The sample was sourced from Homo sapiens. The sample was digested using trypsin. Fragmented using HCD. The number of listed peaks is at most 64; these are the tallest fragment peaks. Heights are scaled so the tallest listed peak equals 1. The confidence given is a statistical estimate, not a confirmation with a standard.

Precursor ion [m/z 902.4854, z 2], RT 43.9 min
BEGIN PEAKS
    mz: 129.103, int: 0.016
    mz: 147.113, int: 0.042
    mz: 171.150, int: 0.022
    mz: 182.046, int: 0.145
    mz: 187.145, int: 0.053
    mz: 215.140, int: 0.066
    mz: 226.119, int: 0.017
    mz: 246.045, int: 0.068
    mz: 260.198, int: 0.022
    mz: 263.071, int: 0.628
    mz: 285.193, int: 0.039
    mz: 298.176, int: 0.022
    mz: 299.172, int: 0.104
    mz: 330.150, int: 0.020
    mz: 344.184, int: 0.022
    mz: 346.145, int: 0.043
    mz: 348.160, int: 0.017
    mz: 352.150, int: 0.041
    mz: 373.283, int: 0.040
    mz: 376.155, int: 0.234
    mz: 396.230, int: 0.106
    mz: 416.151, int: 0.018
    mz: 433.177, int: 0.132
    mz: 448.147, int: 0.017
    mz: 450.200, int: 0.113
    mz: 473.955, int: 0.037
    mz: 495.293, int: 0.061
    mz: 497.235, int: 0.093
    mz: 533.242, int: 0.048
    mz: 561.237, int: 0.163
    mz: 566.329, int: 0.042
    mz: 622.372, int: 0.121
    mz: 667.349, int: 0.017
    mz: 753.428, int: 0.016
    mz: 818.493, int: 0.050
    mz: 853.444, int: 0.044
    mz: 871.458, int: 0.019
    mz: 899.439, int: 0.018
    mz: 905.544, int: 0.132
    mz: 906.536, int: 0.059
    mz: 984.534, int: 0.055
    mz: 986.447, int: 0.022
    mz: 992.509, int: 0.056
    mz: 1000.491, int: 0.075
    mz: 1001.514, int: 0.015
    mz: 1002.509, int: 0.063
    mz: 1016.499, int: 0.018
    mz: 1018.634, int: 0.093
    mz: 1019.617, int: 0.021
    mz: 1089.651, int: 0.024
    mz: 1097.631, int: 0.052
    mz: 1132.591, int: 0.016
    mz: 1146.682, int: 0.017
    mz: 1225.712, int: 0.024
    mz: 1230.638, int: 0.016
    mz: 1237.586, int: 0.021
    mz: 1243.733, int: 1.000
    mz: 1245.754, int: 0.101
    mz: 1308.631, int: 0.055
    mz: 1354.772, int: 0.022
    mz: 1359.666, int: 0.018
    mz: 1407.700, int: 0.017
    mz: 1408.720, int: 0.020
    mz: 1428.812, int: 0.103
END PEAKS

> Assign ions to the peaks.
y1 +K 147.113 | y2 +I 260.198 | y3 +L 373.283 | y8 818.493 | y9 +S 905.544 | y11 +AL 1089.651 | y12 +G 1146.682 | y13 +P 1243.733 | y13^2+ 622.372 | y15 +GQ 1428.812 | b2 +DM(+15.99) 263.071 | b3 +I 376.155 | b4 +G 433.177 | b5 +Q 561.237 | b9 899.439 | y1-18 129.103 | y13-18 1225.712 | y14-17 1354.772 | b5-64 497.235 | a3 348.160 | a5 533.242 | internal QP 226.119 | internal IGQ 299.172

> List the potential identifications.
DM(+15.99)IGQPGALSGTTSVLIK
Estimated probability: 99%

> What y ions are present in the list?
y1, y2, y3, y8, y9, y11, y12, y13 and y15.